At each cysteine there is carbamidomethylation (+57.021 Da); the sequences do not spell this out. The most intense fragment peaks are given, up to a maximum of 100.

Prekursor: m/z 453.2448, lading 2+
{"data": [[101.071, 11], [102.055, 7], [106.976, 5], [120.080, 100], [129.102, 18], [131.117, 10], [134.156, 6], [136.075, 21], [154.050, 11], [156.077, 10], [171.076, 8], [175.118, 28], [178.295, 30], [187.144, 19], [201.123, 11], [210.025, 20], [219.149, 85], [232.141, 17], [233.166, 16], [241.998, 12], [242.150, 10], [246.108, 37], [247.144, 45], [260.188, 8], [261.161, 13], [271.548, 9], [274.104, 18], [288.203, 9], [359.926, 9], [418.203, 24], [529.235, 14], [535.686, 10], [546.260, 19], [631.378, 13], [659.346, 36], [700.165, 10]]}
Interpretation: VFLQGEGR
Reliability: 99%
Modified residues: none; Molecular formula: C40H64N12O12; Explained intensity: 58%; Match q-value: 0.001; Precursor neutral mass: 904.475 Da; Order not shown by the fragments: V1-F2, G5-E6
Peak annotations: 101.071 [imm(Q)] | 102.055 [imm(E)] | 120.080 [imm(F)] | 175.118 [y1] | 219.149 [a2] | 232.141 [y2] | 233.166 [int(FL-CO)] | 242.150 [int(LQ)] | 247.144 [b2] | 261.161 [int(FL)] | 418.203 [y4] | 529.235 [y5-NH3] | 546.260 [y5] | 659.346 [y6]

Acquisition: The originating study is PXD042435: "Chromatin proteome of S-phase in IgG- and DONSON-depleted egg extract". Organism: Xenopus laevis. Replicating chromatin from Xenopus laevis egg extract was isolated in mid S-phase to test the role of DONSON in DNA replication. Extract was immunodepleted with control IgG or DONSON antibodies, and the chromatin proteome was analysed by mass spectrometry after gel fractionation. The sample: material: egg extract replicating chromatin; fraction: band 06. Proteolysis was carried out with trypsin. The instrument in this experiment was Orbitrap Fusion Lumos.